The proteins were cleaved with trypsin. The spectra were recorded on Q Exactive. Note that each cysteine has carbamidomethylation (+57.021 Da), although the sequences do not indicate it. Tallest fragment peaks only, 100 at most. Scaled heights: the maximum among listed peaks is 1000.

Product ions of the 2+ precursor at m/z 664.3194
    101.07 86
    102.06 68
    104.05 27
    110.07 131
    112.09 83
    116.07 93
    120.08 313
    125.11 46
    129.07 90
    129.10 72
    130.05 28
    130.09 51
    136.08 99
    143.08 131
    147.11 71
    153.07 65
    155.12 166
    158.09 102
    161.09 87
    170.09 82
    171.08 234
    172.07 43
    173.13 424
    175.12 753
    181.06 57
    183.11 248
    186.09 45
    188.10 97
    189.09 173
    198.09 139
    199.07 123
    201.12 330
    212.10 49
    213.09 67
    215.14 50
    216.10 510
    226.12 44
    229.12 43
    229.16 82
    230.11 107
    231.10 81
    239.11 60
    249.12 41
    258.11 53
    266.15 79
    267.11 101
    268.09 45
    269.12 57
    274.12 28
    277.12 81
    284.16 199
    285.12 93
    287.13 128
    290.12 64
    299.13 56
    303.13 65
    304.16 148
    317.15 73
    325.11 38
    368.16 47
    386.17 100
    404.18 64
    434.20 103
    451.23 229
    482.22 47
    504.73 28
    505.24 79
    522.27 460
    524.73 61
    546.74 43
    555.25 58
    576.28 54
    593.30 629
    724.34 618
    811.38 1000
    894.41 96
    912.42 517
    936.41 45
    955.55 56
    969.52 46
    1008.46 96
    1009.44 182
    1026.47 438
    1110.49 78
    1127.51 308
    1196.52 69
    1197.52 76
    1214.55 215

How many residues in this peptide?
Residues: 12.

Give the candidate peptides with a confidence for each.
LSTNTSMAAFER
Estimated probability: 99%

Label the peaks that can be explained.
y1 +R = 175.12; y2 +E = 304.16; y3 +F = 451.23; y4 +A = 522.27; y5 +A = 593.30; y6 +M = 724.34; y7 +S = 811.38; y8 +T = 912.42; y9 +N = 1026.47; y10 +T = 1127.51; y11 +S = 1214.55; b2 +LS = 201.12; y1-NH3 = 158.09; y2-NH3 = 287.13; y3-NH3 = 434.20; y4-NH3 = 505.24; y5-NH3 = 576.28; y8-H2O = 894.41; y9-H2O = 1008.46; y9-NH3 = 1009.44; y9-H2O++ = 504.73; y10-NH3 = 1110.49; y10-H2O++ = 555.25; y11-NH3 = 1197.52; b2-H2O = 183.11; b3-H2O = 284.16; a2 = 173.13; internal-AA = 143.08; internal-ST-CO = 161.09; internal-ST-H2O = 171.08; internal-TN-CO = 188.10; internal-ST = 189.09; internal-TN-H2O = 198.09; internal-TN = 216.10; internal-FE-CO = 249.12; internal-MAA = 274.12; internal-FE = 277.12; internal-STN-H2O = 285.12; internal-SMA = 290.12; internal-TNT-H2O = 299.13; internal-STN = 303.13; internal-TNT = 317.15; internal-STNT = 404.18; imm. E = 102.06; imm. M = 104.05; imm. R-NH3 = 112.09; imm. F = 120.08

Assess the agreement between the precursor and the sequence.
A theoretical m/z of 664.3192 puts the error at +0.3 ppm.